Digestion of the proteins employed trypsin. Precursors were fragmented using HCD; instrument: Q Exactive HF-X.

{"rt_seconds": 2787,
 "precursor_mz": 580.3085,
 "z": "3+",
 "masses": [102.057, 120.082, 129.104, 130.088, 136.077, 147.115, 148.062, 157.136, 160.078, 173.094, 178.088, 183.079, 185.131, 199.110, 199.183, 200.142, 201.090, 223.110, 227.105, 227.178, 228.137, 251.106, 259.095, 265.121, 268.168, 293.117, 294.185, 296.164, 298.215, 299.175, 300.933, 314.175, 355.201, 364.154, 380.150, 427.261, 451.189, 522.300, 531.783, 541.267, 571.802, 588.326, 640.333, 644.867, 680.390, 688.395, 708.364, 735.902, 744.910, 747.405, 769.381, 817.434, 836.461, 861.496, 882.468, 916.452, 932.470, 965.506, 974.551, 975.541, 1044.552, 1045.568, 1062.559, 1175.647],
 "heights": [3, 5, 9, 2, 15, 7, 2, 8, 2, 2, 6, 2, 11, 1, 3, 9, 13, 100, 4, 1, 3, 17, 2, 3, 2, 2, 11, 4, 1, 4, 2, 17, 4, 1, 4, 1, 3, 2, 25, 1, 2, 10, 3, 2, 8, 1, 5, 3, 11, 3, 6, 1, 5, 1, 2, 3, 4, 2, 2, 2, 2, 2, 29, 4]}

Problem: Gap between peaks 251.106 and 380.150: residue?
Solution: Difference 129.044, in line with glutamate (E) (residue mass 129.043).

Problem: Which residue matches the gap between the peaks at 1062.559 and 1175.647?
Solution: Taking the difference yields 113.088, in agreement with leucine or isoleucine (L/I), residue mass 113.084.

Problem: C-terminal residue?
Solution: K, that is, lysine.

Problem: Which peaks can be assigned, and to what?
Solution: 147.115 y1 +K, 294.185 y2 +F, 522.300 y4 +VE, 708.364 y6 +GE, 836.461 y7 +K, 965.506 y8 +E, 1062.559 y9 +P, 531.783 y9++, 1175.647 y10 +L, 588.326 y10++, 644.867 y11++ +I, 680.390 y12++ +A, 744.910 y13++ +E, 251.106 b2 +SY, 380.150 b3 +E, 451.189 b4 +A, 129.104 y1-H2O, 130.088 y1-NH3, 1044.552 y9-H2O, 735.902 y13-H2O++, 817.434 y14-H2O++, 223.110 a2, 157.136 internal AI-CO, 173.094 internal EA-CO, 183.079 internal EA-H2O, 185.131 internal AI, 199.110 internal PE-CO, 199.183 internal IL-CO, 201.090 internal EA, 227.105 internal PE, 227.178 internal IL, 265.121 internal YE-CO, 293.117 internal YE, 296.164 internal EAI-H2O, 298.215 internal AIL, 314.175 internal EAI, 355.201 internal PEK, 364.154 internal YEA, 427.261 internal EAIL, 541.267 internal PEKGE, 102.057 imm(E), 120.082 imm(F), 136.077 imm(Y)

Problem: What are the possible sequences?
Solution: SYEAILPEKGEVEFK (99%)

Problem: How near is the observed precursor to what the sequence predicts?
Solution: The m/z calculates to 580.3014, so the error is +12.2 ppm.

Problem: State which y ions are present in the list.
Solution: y1, y2, y4, y6, y7, y8, y9, y10, y11, y12 and y13.

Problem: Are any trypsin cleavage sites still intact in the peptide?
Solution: 1 (after K9).